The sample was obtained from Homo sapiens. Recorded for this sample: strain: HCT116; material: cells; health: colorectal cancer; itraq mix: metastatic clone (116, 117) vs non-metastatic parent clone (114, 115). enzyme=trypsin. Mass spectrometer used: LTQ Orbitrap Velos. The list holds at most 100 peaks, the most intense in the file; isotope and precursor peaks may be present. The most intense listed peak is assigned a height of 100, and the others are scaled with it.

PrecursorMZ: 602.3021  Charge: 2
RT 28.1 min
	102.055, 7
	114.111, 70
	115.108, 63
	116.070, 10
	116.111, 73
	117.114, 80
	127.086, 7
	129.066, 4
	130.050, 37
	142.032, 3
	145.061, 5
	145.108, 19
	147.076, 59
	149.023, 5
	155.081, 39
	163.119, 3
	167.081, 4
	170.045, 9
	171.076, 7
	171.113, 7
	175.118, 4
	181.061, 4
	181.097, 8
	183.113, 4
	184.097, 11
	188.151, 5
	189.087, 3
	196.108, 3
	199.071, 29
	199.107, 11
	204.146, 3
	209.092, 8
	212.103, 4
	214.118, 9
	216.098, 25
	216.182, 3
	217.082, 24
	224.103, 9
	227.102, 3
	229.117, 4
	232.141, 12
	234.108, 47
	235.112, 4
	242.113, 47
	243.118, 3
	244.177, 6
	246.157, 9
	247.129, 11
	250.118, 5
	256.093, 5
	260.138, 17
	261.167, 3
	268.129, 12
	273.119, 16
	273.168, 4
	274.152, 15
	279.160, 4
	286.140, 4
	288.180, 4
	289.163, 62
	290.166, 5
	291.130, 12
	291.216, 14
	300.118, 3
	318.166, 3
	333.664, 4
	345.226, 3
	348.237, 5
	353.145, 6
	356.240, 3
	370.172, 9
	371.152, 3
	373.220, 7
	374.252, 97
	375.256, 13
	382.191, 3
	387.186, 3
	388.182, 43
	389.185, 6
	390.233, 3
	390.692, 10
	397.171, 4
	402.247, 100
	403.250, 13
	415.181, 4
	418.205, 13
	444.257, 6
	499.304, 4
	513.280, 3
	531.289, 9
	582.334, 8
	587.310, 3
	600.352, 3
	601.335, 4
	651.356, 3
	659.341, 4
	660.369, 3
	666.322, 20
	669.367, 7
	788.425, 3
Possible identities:
* (itraq4)-SGIPTSEPGSQ: 0.99
PTMs: an iTRAQ 4-plex tag on the N-terminus
Molecular formula: C47[13C]3H82N13[15N]O20
Explained intensity: 76%
Bonds covered: 9 of 10
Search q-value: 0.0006
From protein: Dedicator of cytokinesis protein 5 (DOCK5, Q9H7D0)
Organism: Homo sapiens
Measured neutral mass: 1202.590 Da
Labelled peaks: 402.25: b(3)+ | 374.25: a(3)+ | 117.11: reporter ion | 116.11: reporter ion | 114.11: reporter ion | 115.11: reporter ion | 289.16: b(2)+ | 147.08: y(1)+ | 242.11: int. PGS | 234.11: y(2)+ | 388.18: y(4)+ | 155.08: int. PG | 130.05: y(1)-NH3+ | 216.10: y(2)-H2O+ | 217.08: y(2)-NH3+ | 145.11: whole tag | 273.12: y(3)-H2O+ | 403.25: b(3)+ M+1 | 375.26: a(3)+ M+1 | 232.14: b(1)+ | 291.13: y(3)+ | 268.13: int. PTS-H2O | 199.11: int. PT | 370.17: y(4)-H2O+ | 224.10: int. PGS-H2O | 582.33: b(5)-H2O+ | 209.09: int. EP-H2O | 181.10: int. PT-H2O | 171.08: int. TS-H2O | 127.09: int. PG-CO | 102.06: Imm-E | 171.11: int. GI | 669.37: b(6)-H2O+ | 389.19: y(4)+ M+1 | 145.06: int. GS | 290.17: b(2)+ M+1 | 415.18: int. PTSE | 129.07: y(1)-H2O+ | 286.14: int. PTS | 235.11: y(2)+ M+1 | 499.30: b(4)+ | 243.12: int. PGS M+1 | 261.17: a(2)+ | 189.09: int. TS | 600.35: b(5)+ | 227.10: int. EP | 204.15: a(1)+